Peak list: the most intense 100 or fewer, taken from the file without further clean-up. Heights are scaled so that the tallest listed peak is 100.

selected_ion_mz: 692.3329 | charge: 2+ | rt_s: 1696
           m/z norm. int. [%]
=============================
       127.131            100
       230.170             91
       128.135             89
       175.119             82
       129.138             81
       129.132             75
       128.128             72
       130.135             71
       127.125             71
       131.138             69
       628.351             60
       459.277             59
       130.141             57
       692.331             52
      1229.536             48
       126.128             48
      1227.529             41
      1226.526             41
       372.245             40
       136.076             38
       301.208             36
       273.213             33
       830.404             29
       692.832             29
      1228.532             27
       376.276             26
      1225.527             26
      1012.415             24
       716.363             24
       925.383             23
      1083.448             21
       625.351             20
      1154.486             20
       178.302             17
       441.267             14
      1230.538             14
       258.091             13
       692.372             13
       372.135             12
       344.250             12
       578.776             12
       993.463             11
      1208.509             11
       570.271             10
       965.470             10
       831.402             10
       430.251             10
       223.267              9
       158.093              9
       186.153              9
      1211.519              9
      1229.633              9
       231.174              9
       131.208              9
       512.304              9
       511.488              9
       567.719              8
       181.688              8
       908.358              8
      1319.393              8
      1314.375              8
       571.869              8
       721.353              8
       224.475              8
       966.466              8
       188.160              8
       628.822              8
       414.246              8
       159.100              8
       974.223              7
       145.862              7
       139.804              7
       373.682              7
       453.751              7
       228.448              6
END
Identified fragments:
* 126.128 = reporter
* 127.125 = reporter
* 127.131 = reporter
* 128.128 = reporter
* 128.135 = reporter
* 129.132 = reporter
* 129.138 = reporter
* 130.135 = reporter
* 130.141 = reporter
* 131.138 = reporter
* 136.076 = immonium Y
* 158.093 = y1-NH3
* 175.119 = y1
* 230.170 = tag ion
* 231.174 = tag ion 13C
* 258.091 = internal PC[Carbamidomethyl]
* 273.213 = a1
* 301.208 = b1
* 344.250 = a2
* 372.135 = internal PC[Carbamidomethyl]N
* 372.245 = b2
* 441.267 = b3-H2O
* 459.277 = b3
* 692.331 = prec++
* 692.832 = prec++ 13C
* 716.363 = b5
* 830.404 = b6
* 831.402 = b6 13C
* 908.358 = y7-NH3
* 925.383 = y7
* 965.470 = a7
* 966.466 = a7 13C
* 993.463 = b7
* 1012.415 = y8
* 1083.448 = y9
Assignment: [TMT6plex]-AASPC[Carbamidomethyl]NYSER
Reliability: almost certain
Not ruled out: none found
Modified residues: a TMT 6/10/11-plex tag on the N-terminus and carbamidomethylation on C5
Molecular formula: C54[13C]4H91N16[15N]O20S
Theoretical neutral mass: 1382.6452 Da
Mass error: +4.4 ppm
Explained intensity: 71%
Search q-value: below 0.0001

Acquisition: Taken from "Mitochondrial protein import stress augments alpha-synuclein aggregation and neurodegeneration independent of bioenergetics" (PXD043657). Organism of origin: Mus musculus. Sample conditions: material: spinal cord, Triton X-100 insoluble fraction; extract: 0.5% Triton X-100 insoluble fraction. The peptides result from digestion with trypsin. The spectra were recorded on Orbitrap Fusion Lumos.